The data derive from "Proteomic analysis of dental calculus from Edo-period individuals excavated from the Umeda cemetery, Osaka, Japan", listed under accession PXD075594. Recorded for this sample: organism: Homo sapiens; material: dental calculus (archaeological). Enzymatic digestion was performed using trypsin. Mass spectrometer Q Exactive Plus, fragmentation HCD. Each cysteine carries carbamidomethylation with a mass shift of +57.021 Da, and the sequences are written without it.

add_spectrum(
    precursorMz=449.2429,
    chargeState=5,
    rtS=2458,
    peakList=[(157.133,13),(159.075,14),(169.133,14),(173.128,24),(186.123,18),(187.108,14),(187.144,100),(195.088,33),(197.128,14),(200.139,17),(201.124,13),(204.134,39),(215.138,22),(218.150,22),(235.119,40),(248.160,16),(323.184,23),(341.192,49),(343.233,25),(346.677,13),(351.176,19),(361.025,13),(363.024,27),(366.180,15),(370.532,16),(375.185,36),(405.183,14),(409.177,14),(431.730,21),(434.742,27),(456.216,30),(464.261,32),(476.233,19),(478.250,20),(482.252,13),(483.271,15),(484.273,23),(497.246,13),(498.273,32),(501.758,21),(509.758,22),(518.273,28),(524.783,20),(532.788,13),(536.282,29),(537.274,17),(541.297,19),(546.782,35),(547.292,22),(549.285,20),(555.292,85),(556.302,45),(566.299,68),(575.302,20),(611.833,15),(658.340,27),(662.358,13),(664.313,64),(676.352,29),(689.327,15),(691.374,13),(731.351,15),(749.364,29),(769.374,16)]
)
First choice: FERTKPHVNIGTIGHVDHGK
Match probability: 99%
Mods: none
Formula: C99H156N32O28
Calculated mass: 2241.1767 Da
Mass error: +0.6 ppm
Bond coverage: 12 of 19
Identified fragments: {"y5": 555.29, "y3": 341.19, "y2": 204.13, "y7^2+": 375.19, "b9-17^2+": 546.78, "internal TKPH": 464.26, "b8^2+": 498.27, "y4": 456.22, "y7": 749.36, "y3-18": 323.18, "y10-18^2+": 501.76, "y8^2+": 431.73, "internal HVN": 351.18, "y2-18": 186.12, "y5-18": 537.27, "b9^3+": 370.53, "b10^2+": 611.83, "y7-18^2+": 366.18, "y7-18": 731.35, "y2-17": 187.11, "b5": 662.36, "y9^2+": 482.25, "y6^2+": 346.68}